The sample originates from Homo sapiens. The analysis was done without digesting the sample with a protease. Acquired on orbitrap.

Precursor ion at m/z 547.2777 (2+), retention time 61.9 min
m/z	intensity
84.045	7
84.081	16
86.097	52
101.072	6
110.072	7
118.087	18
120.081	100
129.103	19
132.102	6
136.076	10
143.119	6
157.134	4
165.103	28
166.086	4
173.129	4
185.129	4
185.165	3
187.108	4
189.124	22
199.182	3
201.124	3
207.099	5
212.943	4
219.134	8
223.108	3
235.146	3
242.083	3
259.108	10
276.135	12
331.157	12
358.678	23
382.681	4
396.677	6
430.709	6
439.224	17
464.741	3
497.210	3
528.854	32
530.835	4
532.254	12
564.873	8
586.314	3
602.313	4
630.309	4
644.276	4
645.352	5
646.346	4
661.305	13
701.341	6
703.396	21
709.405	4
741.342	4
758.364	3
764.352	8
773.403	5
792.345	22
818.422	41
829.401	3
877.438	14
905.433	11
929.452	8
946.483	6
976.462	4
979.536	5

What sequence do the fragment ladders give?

The precursor is at m/z 547.2777, its charge is 2+, and its neutral mass is 1092.541 Da.

y ions in order from the C-terminus, measured from water plus a proton (19.018):
y1 118.087: +99.069 = V
y2 189.124: +71.037 = A
y? 703.396: +514.272 = unidentified residues
y? 818.422: +115.026 = D
y? 946.483: +128.061 = Q
Beyond the last y ion, up to the whole peptide (MH+): 147.07 = F

Here is the b series, read from the N-terminus and starting from a proton (1.007):
b2 276.135: +275.128 = maybe F + Q, or K + M(+15.99); order not shown
b? 661.305: +385.170 = unidentified residues
b? 792.345: +131.040 = M
b? 905.433: +113.088 = L/I
b? 976.462: +71.029 = A
Subtracting water and the last b ion from MH+: 99.08 = V

Joining the ladders at b 661.305 and y 703.396: 270.15 = maybe N + R; order not shown

Putting the steps together: FQD(270.15 Da)MLAV. This is not a full sequence. I and L are not distinguished.

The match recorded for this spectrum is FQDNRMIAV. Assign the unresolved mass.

Gap 270.15 -> NR (270.144)
The whole peptide comes to 1092.539 Da, against 1092.541 measured.

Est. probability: 99%
Peaks accounted for:
- 120.081: imm(F)
- 86.097: imm(L/I)
- 818.422: y7
- 189.124: y2
- 792.345: b6
- 703.396: y6
- 118.087: y1
- 877.438: a7
- 661.305: b5
- 276.135: b2
- 331.157: b5 2+
- 905.433: b7
- 259.108: b2-NH3
- 764.352: a6
- 929.452: y8-NH3
- 84.045: imm(Q-NH3)
- 396.677: b6 2+
- 946.483: y8
- 101.072: imm(Q)
- 976.462: b8
- 644.276: b5-NH3
- 157.134: internal IA-CO
- 185.129: internal IA
- 464.741: y8-H2O 2+